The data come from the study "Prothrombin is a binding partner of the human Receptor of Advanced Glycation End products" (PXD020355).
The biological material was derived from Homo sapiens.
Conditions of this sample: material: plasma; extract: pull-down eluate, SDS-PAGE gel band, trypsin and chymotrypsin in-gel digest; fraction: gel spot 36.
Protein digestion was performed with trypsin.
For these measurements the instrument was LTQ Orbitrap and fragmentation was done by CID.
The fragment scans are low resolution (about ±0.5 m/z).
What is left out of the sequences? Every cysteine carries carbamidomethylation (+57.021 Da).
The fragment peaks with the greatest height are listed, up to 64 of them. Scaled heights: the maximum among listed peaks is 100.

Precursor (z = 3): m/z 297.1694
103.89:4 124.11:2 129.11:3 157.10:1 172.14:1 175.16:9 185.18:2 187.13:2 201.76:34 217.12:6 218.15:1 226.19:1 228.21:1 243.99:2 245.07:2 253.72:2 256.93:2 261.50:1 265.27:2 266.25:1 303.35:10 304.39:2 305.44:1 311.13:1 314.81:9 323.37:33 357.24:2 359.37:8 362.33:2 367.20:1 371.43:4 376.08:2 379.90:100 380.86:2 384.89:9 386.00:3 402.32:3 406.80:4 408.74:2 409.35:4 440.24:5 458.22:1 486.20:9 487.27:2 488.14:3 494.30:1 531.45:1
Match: MLNEVKR
Confidence: secure, 99%
PTMs: none; Formula: C37H68N12O11S; Monoisotopic mass: 888.4851 Da; Precursor error: +1.4 ppm; Intensity explained: 67%; Observed mass: 888.486 Da
Fragment ions:
103.89 4 unknown
124.11 2 unknown
129.11 3 unknown
157.10 1 unknown
172.14 1 unknown
175.16 9 y1
185.18 2 unknown
187.13 2 unknown
201.76 34 y3²⁺
217.12 6 a2
218.15 1 unknown
226.19 1 unknown
228.21 1 unknown
243.99 2 unknown
245.07 2 unknown
253.72 2 unknown
256.93 2 unknown
261.50 1 unknown
265.27 2 unknown
266.25 1 unknown
303.35 10 y2
304.39 2 unknown
305.44 1 unknown
311.13 1 unknown
314.81 9 unknown
323.37 33 y5²⁺
357.24 2 unknown
359.37 8 b3
362.33 2 unknown
367.20 1 unknown
371.43 4 unknown
376.08 2 unknown
379.90 100 y6²⁺
380.86 2 unknown
384.89 9 unknown
386.00 3 unknown
402.32 3 y3
406.80 4 unknown
408.74 2 unknown
409.35 4 unknown
440.24 5 unknown
458.22 1 unknown
486.20 9 unknown
487.27 2 unknown
488.14 3 b4
494.30 1 unknown
531.45 1 unknown